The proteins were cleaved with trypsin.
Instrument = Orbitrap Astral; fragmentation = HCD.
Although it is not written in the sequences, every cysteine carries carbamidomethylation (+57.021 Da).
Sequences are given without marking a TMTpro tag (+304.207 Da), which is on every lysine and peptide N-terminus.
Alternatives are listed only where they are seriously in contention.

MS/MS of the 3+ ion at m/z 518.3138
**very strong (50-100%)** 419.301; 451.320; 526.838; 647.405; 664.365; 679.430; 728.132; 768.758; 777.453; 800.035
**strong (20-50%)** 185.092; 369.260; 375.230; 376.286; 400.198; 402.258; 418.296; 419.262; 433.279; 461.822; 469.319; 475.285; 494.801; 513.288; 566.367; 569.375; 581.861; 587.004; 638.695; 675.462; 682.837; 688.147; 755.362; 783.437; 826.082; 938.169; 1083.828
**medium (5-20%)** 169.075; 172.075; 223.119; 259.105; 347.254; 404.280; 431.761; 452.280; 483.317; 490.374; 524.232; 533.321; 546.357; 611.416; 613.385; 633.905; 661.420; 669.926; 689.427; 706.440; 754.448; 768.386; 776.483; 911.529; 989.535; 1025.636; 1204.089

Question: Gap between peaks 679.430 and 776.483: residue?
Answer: Measured gap 97.053 versus residue mass 97.053: a match to proline (P).

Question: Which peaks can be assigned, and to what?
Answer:
y1 +K 451.320
y3 +DL 679.430
y4 +P 776.483
b1 +L 418.296
b2 +D 533.321
b3 +M 664.365
b4 +I 777.453
b6 +PD 989.535
y3-18 661.420

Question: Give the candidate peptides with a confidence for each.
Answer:
1. LDMIPDLK, 99%